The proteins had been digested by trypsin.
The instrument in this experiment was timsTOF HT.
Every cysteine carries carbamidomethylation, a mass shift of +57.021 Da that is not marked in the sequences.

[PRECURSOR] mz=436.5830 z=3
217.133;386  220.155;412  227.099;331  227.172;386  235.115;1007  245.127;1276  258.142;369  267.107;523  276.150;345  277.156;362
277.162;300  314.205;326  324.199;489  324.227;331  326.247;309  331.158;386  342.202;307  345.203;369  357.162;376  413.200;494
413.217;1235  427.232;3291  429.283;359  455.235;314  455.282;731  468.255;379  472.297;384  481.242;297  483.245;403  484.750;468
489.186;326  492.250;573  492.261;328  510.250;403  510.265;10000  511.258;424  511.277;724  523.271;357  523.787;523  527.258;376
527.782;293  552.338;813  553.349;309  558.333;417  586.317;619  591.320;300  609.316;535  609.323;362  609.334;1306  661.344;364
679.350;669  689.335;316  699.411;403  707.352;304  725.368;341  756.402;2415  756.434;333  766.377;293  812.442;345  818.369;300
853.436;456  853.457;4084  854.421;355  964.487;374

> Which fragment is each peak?
413.217 y3 +HEK, 510.265 y4 +P, 609.334 y5 +V, 756.402 y6 +F, 853.457 y7 +P, 427.232 y7^2, 227.172 b2 +LL, 326.247 b3 +V, 455.282 b4 +E, 552.338 b5 +P, 699.411 b6 +F, 258.142 y2-H2O, 492.261 y4-H2O, 591.320 y5-H2O, 964.487 y8-H2O, 483.245 y8-NH3^2, 217.133 int(PF-CO), 245.127 int(PF), 267.107 int(HE), 342.202 int(LVE), 707.352 int(PFVPHE)

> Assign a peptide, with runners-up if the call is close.
LLVEPFVPHEK [very strong]